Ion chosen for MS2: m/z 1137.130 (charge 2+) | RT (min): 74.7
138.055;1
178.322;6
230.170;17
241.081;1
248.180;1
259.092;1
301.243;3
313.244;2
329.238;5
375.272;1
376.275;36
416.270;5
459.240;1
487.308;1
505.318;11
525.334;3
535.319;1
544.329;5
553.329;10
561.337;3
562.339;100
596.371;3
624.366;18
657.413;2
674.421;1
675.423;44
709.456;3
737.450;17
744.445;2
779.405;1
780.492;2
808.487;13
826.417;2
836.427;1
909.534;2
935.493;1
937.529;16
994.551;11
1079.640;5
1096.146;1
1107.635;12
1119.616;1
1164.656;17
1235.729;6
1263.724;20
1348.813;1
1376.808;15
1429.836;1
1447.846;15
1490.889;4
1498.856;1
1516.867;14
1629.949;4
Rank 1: (+229.16)-VSHALAEGLGVIAC(+47.98)IGEK(+229.16)
P(correct): 90%
Could also be: none
PTMs: a TMT 6/10/11-plex tag on the N-terminus, trioxidation on C14 and a TMT 6/10/11-plex tag on K18
Monoisotopic mass: 2272.2503 Da
Protein: Triosephosphate isomerase (Tpi1, P17751)
Location: 114-131
Species: Mus musculus
Order not fixed by the main ion series: none
Explained peaks: {"whole tag": 230.170, "a1": 301.243, "b1": 329.238, "y1": 376.275, "b2": 416.270, "y2-H2O": 487.308, "y2": 505.318, "a3": 525.334, "b3-H2O": 535.319, "y3-H2O": 544.329, "b3": 553.329, "y3": 562.339, "a4": 596.371, "b4": 624.366, "y4-H2O": 657.413, "y4": 675.423, "a5": 709.456, "b5": 737.450, "a6": 780.492, "b6": 808.487, "y5": 826.417, "a7": 909.534, "b7": 937.529, "b8": 994.551, "a9": 1079.640, "b9": 1107.635, "b10": 1164.656, "a11": 1235.729, "b11": 1263.724, "a12": 1348.813, "b12": 1376.808, "b13-H2O": 1429.836, "b13": 1447.846}

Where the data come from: The biological material was derived from Mus musculus. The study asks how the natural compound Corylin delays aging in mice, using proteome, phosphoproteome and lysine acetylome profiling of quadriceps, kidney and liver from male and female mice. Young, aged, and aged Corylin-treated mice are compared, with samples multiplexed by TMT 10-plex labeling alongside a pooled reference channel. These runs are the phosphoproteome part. The sample was digested using trypsin. Analysis was carried out on Orbitrap Fusion Lumos.